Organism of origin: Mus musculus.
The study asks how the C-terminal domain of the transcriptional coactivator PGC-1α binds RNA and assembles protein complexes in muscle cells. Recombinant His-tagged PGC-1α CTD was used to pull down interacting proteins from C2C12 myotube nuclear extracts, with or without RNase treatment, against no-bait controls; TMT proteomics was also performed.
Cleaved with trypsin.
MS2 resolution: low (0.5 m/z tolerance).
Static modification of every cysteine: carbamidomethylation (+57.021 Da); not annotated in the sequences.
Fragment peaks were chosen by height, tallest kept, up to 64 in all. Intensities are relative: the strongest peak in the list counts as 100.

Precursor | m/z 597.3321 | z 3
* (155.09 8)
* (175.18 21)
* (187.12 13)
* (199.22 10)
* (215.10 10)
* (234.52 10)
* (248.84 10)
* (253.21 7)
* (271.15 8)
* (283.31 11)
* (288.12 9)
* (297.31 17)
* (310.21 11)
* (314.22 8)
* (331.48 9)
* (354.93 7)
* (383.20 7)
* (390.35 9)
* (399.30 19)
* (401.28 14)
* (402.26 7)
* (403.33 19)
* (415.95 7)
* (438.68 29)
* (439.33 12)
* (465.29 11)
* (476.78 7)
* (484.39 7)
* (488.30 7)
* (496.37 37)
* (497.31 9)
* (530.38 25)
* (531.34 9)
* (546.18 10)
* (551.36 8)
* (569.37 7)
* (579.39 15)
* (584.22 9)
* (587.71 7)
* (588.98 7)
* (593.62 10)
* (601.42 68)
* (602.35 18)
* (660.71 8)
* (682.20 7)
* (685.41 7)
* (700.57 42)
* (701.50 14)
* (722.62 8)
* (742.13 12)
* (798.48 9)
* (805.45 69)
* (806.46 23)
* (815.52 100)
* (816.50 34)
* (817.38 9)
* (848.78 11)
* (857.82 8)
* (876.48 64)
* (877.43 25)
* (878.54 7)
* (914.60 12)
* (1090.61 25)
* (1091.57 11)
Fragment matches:
175.18: y1+
401.28: y3+
530.38: y4+
601.42: y5+
700.57: y6+
815.52: y7+
914.60: y8+
399.30: b3+
496.37: b4+
248.84: b4++
297.31: b5++
805.45: b7+
403.33: b7++
876.48: b8+
438.68: b8++
488.30: b9++
1090.61: b10+
546.18: b10++
271.15: y2-NH3+
798.48: y7-NH3+
484.39: y9-H2O++
253.21: b2-NH3+
497.31: b4+ isotope
531.34: y4+ isotope
602.35: y5+ isotope
701.50: y6+ isotope
806.46: b7+ isotope
816.50: y7+ isotope
877.43: b8+ isotope
1091.57: b10+ isotope
Leading candidate: LREPPPDAVDVAELLR
Confidence: 99%
Precursor error: +0.6 ppm; Share of listed intensity explained: 71%; Bonds covered: 11 of 15; Source protein: Malonyl-CoA-acyl carrier protein transacylase, mitochondrial (Mcat, Q8R3F5); Species: Mus musculus; Residues whose order the peaks leave open: L1-E3, P6-D7